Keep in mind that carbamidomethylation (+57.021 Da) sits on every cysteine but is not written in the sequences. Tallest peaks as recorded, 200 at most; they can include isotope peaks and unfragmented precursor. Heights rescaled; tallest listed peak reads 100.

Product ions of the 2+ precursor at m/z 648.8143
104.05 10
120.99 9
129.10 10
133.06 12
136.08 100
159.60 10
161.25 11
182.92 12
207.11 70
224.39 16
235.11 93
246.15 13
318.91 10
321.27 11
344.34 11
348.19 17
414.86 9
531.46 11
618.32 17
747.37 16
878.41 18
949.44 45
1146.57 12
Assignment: YALAMESVGEAR, 99%
Formula: C55H89N15O19S; Intensity explained: 74%; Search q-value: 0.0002; From protein: BAR domain-containing protein (SMACR_12585, A0A8S9A0N5); Position in protein: 159-170; Precursor neutral mass: 1295.614 Da
Assignments: immonium M 104.05, immonium Y 136.08, a2 207.11, b2 235.11, y2 246.15, b3 348.19, y6 618.32, y7 747.37, y8 878.41, y9 949.44

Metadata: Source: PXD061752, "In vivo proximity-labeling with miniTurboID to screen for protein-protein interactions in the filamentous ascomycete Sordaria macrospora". This one is from Sordaria macrospora. Sample details: material: mycelium, biotin affinity-enriched proteins; medium: Biomalt maize medium. Digested with trypsin. Measured on Q Exactive HF. Fragments with a clear isotope pattern were recalculated as singly charged ions.